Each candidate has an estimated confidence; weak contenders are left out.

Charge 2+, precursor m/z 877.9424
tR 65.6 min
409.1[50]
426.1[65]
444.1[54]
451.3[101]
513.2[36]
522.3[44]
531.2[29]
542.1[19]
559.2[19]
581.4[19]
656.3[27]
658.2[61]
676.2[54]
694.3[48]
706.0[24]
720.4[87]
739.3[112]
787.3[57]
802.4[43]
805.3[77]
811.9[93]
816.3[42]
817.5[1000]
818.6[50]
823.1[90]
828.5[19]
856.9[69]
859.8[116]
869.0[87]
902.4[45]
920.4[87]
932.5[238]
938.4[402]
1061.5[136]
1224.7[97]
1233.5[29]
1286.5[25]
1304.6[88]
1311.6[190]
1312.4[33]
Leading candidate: GDATVSYEDPPTAK[TMTpro], probability 99%
Modified residues: a TMTpro tag on K14
Elemental formula: C70[13C]7H120N16[15N]2O28
From protein: RNA-binding protein EWS (Ewsr1, Q61545)
Precursor neutral mass: 1753.870 Da
Peak identities: 817.5: y5, 938.4: b9, 932.5: y6, 1311.6: y9, 1061.5: y7, 451.3: y1, 1224.7: y8, 1304.6: b13, 920.4: b9-H2O, 869.0: parent-H2O(2+), 720.4: y4, 805.3: b8-H2O, 426.1: b5-H2O, 676.2: b7-H2O, 444.1: b5, 818.6: y5 iso1, 694.3: b7, 522.3: y2, 513.2: b6-H2O, 1312.4: y9 iso1, 531.2: b6, 1233.5: b12, 656.3: y9(2+), 1286.5: b13-H2O, 706.0: y10(2+)

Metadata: The biological material was derived from Mus musculus. The sample: strain: E14 embryonic stem cells, DPY30-mAID; material: cells; extract: immunoprecipitate; mixed conditions: vehicle (DMSO) 0 h and auxin 8 h; anti-RNA polymerase II and IgG control pull-downs. The digesting enzyme was trypsin. How were the spectra acquired? On Orbitrap Fusion Lumos, using CID. Fragment tolerance: 0.5 m/z.